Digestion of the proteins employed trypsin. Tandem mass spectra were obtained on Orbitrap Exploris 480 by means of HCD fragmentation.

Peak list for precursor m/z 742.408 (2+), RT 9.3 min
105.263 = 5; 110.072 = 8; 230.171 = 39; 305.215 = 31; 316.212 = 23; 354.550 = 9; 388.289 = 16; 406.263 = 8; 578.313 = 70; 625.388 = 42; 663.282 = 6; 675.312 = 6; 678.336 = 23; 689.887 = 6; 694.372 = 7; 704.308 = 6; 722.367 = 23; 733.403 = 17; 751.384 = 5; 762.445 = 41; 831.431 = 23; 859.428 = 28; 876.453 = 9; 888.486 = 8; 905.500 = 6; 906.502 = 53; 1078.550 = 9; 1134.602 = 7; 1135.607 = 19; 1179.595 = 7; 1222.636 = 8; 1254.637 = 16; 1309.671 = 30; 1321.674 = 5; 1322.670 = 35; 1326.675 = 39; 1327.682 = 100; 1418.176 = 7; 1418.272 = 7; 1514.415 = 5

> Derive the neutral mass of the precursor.
Computed: 1482.801 Da. Method: (m/z − 1.00728) × 2.

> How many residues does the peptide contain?
9 residues long.

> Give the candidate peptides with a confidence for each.
(tmtpro)-TGDGSHK(tmtpro)SS
Match probability: 95%

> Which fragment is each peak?
- y(3), 625.388
- y(4), 762.445
- y(6), 906.502
- y(8), 1078.550
- b(1), 406.263
- b(3), 578.313
- b(5), 722.367
- b(6), 859.428
- b(8)^2+, 689.887
- y(6)-H2O, 888.486
- a(5), 694.372
- a(6), 831.431
- parent-H2O^2+, 733.403
- imm H, 110.072
- whole tag, 305.215

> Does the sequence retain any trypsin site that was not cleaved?
1, namely after K7.

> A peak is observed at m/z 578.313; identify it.
m/z 578.313 is b(3): the first 3 residues (TGD), charge 1+.

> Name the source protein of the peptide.
Stearoyl-CoA desaturase 4 (Scd4, Q6T707), residues 345 to 353; it is shared, with other genes numbering 1.

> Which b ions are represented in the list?
b1, b3, b5, b6 and b8.